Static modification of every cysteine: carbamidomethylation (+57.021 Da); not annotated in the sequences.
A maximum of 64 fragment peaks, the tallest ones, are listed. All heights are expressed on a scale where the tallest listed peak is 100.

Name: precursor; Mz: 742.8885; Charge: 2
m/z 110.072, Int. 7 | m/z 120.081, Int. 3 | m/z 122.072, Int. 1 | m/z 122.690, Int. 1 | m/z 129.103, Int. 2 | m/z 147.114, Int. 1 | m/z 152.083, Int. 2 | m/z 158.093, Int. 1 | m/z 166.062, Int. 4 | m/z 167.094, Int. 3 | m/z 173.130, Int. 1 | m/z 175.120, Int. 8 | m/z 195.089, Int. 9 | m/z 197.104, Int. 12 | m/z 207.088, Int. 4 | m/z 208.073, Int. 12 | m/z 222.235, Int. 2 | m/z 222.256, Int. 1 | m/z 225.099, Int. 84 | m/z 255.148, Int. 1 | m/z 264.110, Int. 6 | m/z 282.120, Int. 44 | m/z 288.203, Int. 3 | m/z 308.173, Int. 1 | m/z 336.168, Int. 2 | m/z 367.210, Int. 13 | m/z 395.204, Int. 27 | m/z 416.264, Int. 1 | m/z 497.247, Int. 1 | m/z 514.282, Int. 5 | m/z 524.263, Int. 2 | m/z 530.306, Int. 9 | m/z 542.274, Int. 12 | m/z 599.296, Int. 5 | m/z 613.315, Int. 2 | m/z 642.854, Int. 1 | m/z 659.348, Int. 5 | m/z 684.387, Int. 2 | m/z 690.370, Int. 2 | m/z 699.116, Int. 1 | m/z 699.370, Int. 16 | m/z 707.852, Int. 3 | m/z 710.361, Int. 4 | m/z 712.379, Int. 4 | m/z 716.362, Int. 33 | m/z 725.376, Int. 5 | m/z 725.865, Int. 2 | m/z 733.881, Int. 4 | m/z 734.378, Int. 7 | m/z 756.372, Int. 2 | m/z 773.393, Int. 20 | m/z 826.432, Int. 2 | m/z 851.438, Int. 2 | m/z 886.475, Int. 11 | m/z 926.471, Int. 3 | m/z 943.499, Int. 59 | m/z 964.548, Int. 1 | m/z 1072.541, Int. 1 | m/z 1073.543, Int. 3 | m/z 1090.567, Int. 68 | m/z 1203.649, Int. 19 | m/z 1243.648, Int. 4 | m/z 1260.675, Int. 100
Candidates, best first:
1. SHGLFGLNENQLR [confident]
PTMs: none | Formula: C64H101N21O20 | Calculated monoisotopic mass: 1483.7532 Da | Matched intensity: 87% | Cleavages seen: 12 of 12 | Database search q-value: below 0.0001 | Protein match: Zinc finger CCCH-type antiviral protein 1-like (ZC3HAV1L, Q96H79) | Protein positions: 142-154 | Residues the ladder does not order: none
Fragment ions:
110.072	imm. H
120.081	imm. F
158.093	y1-NH3
167.094	internal-HG-CO
175.120	y1
195.089	internal-HG
197.104	a2
207.088	b2-H2O
225.099	b2
264.110	b3-H2O
282.120	b3
288.203	y2
308.173	internal-HGL
367.210	a4
395.204	b4
416.264	y3
514.282	a5
524.263	b5-H2O
530.306	y4
542.274	b5
599.296	b6
659.348	y5
684.387	a7
690.370	y12-H2O^2
699.370	y12^2
712.379	b7
733.881	precursor-H2O^2
734.378	precursor-NH3^2
756.372	y6-NH3
773.393	y6
886.475	y7
926.471	y8-NH3
943.499	y8
1073.543	y9-NH3
1090.567	y9
1203.649	y10
1243.648	y11-NH3
1260.675	y11

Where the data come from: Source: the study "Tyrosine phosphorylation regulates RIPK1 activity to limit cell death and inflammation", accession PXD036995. Species sampled: Homo sapiens. The study asks how tyrosine phosphorylation of RIPK1 regulates TNF-induced cell death and inflammation. For the proteomics part, Flag-tagged human RIPK1 was overexpressed in HEK293T cells and immunoprecipitated to identify associated proteins, including candidate kinases, by LC-MS/MS of excised gel bands. Sample details: strain: HEK293T; material: cells; genotype: overexpression of Flag-tagged human RIPK1; treatment: anti-Flag pull-down of Flag-RIPK1; extract: anti-Flag immunoprecipitate, in-gel tryptic digest. The protease here was trypsin. Fragmentation was carried out by HCD, with Orbitrap Fusion as the instrument.